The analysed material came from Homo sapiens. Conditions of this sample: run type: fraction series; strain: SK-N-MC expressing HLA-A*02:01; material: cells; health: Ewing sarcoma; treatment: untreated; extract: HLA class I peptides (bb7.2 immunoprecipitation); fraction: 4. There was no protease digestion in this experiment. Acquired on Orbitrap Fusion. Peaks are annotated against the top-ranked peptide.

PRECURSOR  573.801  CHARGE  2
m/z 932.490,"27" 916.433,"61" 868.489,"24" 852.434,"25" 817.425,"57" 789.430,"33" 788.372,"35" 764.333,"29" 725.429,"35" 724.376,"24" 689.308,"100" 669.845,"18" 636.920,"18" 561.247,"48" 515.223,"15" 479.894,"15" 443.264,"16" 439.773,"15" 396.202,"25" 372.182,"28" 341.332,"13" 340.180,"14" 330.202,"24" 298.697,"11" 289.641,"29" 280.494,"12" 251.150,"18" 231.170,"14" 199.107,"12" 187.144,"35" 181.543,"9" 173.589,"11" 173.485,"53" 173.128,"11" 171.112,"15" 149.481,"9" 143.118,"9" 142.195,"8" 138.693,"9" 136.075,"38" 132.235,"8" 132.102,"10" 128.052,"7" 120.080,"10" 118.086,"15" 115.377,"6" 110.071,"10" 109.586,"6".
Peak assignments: 118.086 y1 +V, 231.170 y2 +I, 251.150 b2 +HL, 561.247 b4 +YM(ox), 689.308 b5 +Q, 788.372 b6 +V, 916.433 b7 +Q, 396.202 b3-H2O, 724.376 b6-CH4SO, 852.434 b7-CH4SO, 110.071 imm. H, 136.075 imm. Y
Sequence: HLYM(ox)QVQIV - 99%
Modified residues: oxidation on M4 | Chemical formula: C52H83N13O14S | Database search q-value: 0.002 | Order not fixed by the main ion series: H1-L2, Y3-M4